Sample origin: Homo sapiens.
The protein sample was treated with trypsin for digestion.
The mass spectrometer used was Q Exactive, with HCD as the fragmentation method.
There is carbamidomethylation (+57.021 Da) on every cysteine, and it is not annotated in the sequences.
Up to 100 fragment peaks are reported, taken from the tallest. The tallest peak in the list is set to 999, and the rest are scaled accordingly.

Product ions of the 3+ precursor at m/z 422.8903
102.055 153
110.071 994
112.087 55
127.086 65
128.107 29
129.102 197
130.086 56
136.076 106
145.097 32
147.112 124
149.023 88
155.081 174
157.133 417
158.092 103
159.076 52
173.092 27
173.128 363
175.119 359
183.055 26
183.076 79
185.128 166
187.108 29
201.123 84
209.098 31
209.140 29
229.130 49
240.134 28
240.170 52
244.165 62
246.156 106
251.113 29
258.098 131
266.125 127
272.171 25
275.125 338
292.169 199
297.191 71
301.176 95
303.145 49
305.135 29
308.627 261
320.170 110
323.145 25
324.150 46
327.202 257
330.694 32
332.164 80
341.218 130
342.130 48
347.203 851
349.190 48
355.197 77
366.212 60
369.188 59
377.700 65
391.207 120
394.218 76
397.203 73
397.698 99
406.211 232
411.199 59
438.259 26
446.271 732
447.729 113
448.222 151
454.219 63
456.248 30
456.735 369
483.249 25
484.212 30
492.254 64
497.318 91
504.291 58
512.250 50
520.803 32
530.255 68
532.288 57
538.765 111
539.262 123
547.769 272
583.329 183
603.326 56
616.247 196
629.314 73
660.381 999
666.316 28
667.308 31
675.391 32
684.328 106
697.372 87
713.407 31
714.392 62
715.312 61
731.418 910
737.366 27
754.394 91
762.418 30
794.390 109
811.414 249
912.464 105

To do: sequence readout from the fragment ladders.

The 3+ precursor at m/z 422.8903 corresponds to a neutral mass of 1265.649 Da.

We read the y series from the C-terminus, starting from water plus a proton (19.018):
y1 175.119: +156.101 = R
y2 246.156: +71.037 = A
y3 347.203: +101.047 = T
y4 446.271: +99.068 = V
y5 583.329: +137.058 = H
y6 697.372: +114.043 = N
y7 754.394: +57.022 = G
y8 811.414: +57.020 = G
y9 912.464: +101.050 = T
Final y -> MH+: 354.19 = an unresolved gap

Starting from a proton (1.007), the b series reads from the N-terminus:
b2 201.123: +200.116 = a gap consistent with L/I + S, or T + V
b4 355.197: +154.074 = a gap consistent with G + P
b5 456.248: +101.051 = T
b? 684.328: +228.080 = a gap consistent with M + P, or N + N

From these steps alone: [gap 200.116][gap 154.074]TGGNHVTAR.

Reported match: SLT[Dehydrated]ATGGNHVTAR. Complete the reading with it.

Gap 200.116 -> SL (200.116)
Gap 154.074 -> T[Dehydrated]A (154.074)
Whole peptide: calculated 1265.648 Da, measured 1265.649.

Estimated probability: 85%
Identified fragments: 175.119 y1; 246.156 y2; 347.203 y3; 446.271 y4; 583.329 y5; 292.169 y5²⁺; 697.372 y6; 349.190 y6²⁺; 754.394 y7; 377.700 y7²⁺; 811.414 y8; 406.211 y8²⁺; 912.464 y9; 456.735 y9²⁺; 492.254 y10²⁺; 201.123 b2; 355.197 b4; 456.248 b5; 684.328 b8; 411.199 b9²⁺; 158.092 y1-NH3; 229.130 y2-NH3; 737.366 y7-NH3; 369.188 y7-NH3²⁺; 794.390 y8-NH3; 397.203 y8-H2O²⁺; 397.698 y8-NH3²⁺; 447.729 y9-H2O²⁺; 448.222 y9-NH3²⁺; 483.249 y10-H2O²⁺; 666.316 b8-H2O; 667.308 b8-NH3; 173.128 a2; 327.202 a4; 127.086 T[Dehydrated]A-CO internal; 145.097 AT-CO internal; 155.081 T[Dehydrated]A internal; 159.076 TG internal; 173.092 AT internal; 110.071 imm. H; 112.087 imm. R-NH3